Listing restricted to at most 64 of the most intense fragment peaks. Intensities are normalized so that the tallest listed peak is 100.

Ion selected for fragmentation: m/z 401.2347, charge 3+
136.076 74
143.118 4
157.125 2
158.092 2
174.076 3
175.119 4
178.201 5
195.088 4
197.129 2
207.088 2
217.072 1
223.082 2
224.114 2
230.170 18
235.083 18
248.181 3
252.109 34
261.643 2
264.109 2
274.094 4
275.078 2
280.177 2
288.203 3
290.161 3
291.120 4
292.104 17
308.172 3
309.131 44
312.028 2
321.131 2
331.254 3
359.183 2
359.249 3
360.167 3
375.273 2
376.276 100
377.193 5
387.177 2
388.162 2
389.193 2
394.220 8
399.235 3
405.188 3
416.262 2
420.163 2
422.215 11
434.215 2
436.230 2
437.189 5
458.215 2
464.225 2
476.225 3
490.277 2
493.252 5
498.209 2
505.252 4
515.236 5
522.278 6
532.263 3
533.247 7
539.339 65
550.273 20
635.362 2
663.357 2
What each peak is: y1 +K[TMT6plex] = 376.276 | y2 +Y = 539.339 | b2 +NH = 252.109 | b3 +G = 309.131 | b4 +I = 422.215 | b5 +A = 493.252 | b6 +G = 550.273 | b7 +L = 663.357 | y1-NH3 = 359.249 | b2-NH3 = 235.083 | b3-H2O = 291.120 | b3-NH3 = 292.104 | b4-NH3 = 405.188 | b5-NH3 = 476.225 | b6-H2O = 532.263 | b6-NH3 = 533.247 | a2 = 224.114 | a4 = 394.220 | a6 = 522.278 | a7 = 635.362 | HG internal = 195.088 | HGI internal = 308.172 | Y immonium = 136.076 | cleaved tag = 230.170
Proposed sequence: NHGIAGLYK[TMT6plex] (confidence 0.99)
Mods: a TMT 6/10/11-plex tag on K9; Calculated mass: 1200.6818 Da; Bond coverage: 7 of 8; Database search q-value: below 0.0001; Protein match: Mitochondrial glutamate carrier 1 (Slc25a22, Q9D6M3); Location: 180-188; Precursor neutral mass: 1200.682 Da; Order not shown by the fragments: N1-H2

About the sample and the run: Sample from Mus musculus. Sample conditions: run type: fraction series; material: liver; genotype: Hlcs floxed; time: 24 h fasted; tmt mix: eGFP-injected control and iCre-injected Hlcs liver knockout; fraction: 13. Proteolytic enzyme: trypsin. The peptide ions were fragmented by HCD; the mass spectrometer was Orbitrap Fusion Lumos.